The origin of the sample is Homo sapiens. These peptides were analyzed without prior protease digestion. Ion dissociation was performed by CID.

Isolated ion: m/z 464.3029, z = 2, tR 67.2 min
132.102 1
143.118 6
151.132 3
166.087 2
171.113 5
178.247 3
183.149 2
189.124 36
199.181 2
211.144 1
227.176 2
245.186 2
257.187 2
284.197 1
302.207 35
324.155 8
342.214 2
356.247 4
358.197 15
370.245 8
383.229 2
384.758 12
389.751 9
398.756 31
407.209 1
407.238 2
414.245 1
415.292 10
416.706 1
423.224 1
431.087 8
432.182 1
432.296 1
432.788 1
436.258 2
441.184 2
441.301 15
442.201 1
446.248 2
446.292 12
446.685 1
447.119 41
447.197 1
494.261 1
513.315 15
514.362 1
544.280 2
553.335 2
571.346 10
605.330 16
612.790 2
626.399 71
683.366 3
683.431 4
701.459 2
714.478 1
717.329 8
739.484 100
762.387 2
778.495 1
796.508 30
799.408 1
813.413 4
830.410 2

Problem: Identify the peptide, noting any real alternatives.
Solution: GRLSVILGL - 0.99

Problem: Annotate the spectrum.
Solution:
132.102,y1+
171.113,y2-H2O+
189.124,y2+
199.181,internal IL-CO
227.176,internal IL
284.197,y3-H2O+
302.207,y3+
370.245,b7++
389.751,b8-H2O++
398.756,b8++
414.245,b4+
415.292,y4+
513.315,b5+
514.362,y5+
626.399,b6+
714.478,y7+
739.484,b7+
778.495,b8-H2O+
796.508,b8+

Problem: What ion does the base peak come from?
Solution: What appears at m/z 739.484 is b7+, namely the first 7 residues (GRLSVIL), charge 1+.